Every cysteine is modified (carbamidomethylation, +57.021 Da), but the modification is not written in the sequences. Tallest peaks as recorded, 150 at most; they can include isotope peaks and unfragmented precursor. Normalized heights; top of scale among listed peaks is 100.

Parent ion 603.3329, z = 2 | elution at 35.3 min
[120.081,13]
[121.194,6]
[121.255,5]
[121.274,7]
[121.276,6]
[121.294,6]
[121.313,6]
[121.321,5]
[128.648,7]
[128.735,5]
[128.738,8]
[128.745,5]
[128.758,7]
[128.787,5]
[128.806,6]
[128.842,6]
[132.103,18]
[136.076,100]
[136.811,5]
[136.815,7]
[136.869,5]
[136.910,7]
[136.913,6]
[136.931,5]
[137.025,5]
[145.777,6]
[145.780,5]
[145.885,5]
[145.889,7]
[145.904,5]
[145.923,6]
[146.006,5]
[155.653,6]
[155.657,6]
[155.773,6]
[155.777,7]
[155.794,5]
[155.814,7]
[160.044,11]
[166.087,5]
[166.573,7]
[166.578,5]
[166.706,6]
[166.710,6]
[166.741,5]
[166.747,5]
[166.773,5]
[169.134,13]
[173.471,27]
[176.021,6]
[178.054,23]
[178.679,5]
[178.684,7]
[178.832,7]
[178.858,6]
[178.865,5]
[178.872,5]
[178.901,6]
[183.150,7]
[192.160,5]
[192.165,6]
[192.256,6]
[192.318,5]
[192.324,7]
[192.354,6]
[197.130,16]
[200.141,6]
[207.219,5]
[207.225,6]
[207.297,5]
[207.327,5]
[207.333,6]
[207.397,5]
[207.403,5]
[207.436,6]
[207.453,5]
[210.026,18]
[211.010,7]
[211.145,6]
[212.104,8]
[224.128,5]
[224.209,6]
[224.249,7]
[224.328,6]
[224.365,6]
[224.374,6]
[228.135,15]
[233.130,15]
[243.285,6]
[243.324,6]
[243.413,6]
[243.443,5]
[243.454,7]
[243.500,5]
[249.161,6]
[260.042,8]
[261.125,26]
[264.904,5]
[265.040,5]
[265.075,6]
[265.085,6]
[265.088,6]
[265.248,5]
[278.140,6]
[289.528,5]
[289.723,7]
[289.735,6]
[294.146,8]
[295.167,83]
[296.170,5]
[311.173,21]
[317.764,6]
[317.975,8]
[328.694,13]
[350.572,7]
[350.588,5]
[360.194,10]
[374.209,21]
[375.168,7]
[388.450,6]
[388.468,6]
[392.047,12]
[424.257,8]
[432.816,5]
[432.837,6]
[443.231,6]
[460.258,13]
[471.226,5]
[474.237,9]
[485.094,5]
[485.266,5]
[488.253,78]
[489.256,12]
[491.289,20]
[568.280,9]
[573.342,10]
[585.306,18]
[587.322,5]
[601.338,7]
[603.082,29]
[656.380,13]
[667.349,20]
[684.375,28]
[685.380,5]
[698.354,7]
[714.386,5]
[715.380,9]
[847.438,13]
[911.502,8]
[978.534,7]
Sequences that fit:
#1 GGIPYLNPVYL: 0.99
PTMs: none
Elemental formula: C59H88N12O15
Calculated monoisotopic mass: 1204.6492 Da
Mass error: +1.7 ppm
Bond coverage: 6 of 10
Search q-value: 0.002
Protein match: DNA-directed RNA polymerase subunit beta' (rpoC, Q1Q127)
Location: 704-714
Cleavage: one end was not made by the enzyme
Peaks accounted for: 132.10 = y1, 295.17 = y2, 491.29 = y4, 978.53 = y8, 228.14 = b3, 488.25 = b5, 601.34 = b6, 715.38 = b7, 911.50 = b9, 698.35 = b7-NH3, 200.14 = a3, 460.26 = a5, 573.34 = a6, 311.17 = internal NPV, 360.19 = internal PVY, 374.21 = internal IPY, 424.26 = internal LNPV, 474.24 = internal NPVY, 585.31 = internal PYLNP, 684.38 = internal PYLNPV, 136.08 = immonium Y, 296.17 = y2 isotope, 489.26 = b5 isotope, 685.38 = internal PYLNPV isotope

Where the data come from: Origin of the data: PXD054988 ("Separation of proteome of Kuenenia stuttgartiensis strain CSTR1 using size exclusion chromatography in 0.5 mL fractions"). Organism(s): Candidatus Kuenenia stuttgartensis. Experimental condition: run type: fraction series; strain: CSTR1; material: cell extract; extract: size exclusion fraction F3 (0.5 mL); fraction: F3. The digestion used trypsin. Setup: Orbitrap Fusion, HCD.